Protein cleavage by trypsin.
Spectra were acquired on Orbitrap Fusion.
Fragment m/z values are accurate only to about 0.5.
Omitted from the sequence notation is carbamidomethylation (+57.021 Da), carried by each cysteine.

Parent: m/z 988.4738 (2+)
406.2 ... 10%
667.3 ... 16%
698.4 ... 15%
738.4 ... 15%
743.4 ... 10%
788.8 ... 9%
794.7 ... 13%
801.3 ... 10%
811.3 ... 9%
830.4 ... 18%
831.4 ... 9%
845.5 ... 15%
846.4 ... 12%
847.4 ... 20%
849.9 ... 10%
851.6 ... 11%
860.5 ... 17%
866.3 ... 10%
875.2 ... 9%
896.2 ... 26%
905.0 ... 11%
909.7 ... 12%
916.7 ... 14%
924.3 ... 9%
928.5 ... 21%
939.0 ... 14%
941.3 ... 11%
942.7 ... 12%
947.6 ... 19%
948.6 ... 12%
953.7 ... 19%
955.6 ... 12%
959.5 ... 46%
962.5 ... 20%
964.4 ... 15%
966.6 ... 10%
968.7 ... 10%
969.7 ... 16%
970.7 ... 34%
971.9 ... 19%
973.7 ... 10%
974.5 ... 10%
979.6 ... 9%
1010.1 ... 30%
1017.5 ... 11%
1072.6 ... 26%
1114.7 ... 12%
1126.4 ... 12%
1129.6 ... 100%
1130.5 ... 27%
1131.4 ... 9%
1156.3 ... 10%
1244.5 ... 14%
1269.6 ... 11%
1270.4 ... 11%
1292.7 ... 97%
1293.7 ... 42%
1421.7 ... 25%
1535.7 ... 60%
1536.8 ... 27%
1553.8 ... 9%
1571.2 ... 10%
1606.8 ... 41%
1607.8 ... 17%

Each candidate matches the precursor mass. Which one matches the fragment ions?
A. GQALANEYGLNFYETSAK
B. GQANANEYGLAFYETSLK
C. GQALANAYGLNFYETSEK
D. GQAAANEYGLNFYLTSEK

A
Looking at matched b and y ions, we get 15 for A, 4 for B, 9 for C and 4 for D.

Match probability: 99%
Identified fragments:
1129.6,y10
1292.7,y11
1535.7,y13
959.5,y8
1293.7,y11 13C
1606.8,y14
1536.8,y13 13C
1130.5,y10 13C
896.2,y16 2+
1072.6,y9
1421.7,y12
847.4,b8
830.4,b8-NH3
860.5,y15 2+
1607.8,y14 13C
667.3,b7-NH3
845.5,y7
698.4,y6
1017.5,b10
406.2,y4
831.4,b8-NH3 13C
979.6,precursor-H2O 2+